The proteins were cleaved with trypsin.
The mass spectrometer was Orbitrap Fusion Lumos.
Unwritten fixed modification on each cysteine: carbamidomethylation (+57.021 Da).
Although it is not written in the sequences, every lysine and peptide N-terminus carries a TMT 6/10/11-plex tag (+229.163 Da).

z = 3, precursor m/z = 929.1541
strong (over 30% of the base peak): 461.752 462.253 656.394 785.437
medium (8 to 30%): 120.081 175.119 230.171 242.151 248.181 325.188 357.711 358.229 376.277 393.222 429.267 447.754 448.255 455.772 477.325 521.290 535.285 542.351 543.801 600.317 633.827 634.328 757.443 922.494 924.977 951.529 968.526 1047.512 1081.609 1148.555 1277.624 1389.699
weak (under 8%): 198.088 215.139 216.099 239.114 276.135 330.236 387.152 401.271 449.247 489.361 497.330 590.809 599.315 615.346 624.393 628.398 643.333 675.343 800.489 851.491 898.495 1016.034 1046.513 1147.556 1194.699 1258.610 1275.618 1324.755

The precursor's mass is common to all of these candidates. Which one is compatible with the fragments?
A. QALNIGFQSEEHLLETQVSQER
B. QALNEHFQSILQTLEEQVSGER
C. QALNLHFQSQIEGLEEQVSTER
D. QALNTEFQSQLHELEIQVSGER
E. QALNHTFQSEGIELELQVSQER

B, that is, QALNEHFQSILQTLEEQVSGER.

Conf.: 0.99
Interpreted peaks: 120.081 is Imm-F, 175.119 is y_1, 215.139 is internal-TL, 216.099 is y_4-NH3^2+, 230.171 is tag ion, 242.151 is internal-LQ, 276.135 is internal-FQ, 330.236 is a_1, 358.229 is b_1, 387.152 is internal-EEQ, 401.271 is a_2, 429.267 is b_2, 461.752 is b_6^2+, 462.253 is b_6^2+ isotope, 535.285 is b_7^2+, 542.351 is b_3, 599.315 is b_8^2+, 628.398 is a_4, 633.827 is b_9-H2O^2+, 634.328 is b_9-H2O^2+ isotope, 656.394 is b_4, 675.343 is y_6, 757.443 is a_5, 785.437 is b_5, 922.494 is b_6, 1046.513 is y_9, 1147.556 is y_10, 1148.555 is y_10 isotope, 1275.618 is y_11
Probable co-eluting peptide: GPLLDDGALLQAVSAGAASPEFTK, charge 3, m/z 929.52; its peaks: 376.277 is y_1, 477.325 is y_2, 497.330 is b_3, 624.393 is y_3, 968.526 is b_8, 1081.609 is b_9, 1194.699 is b_10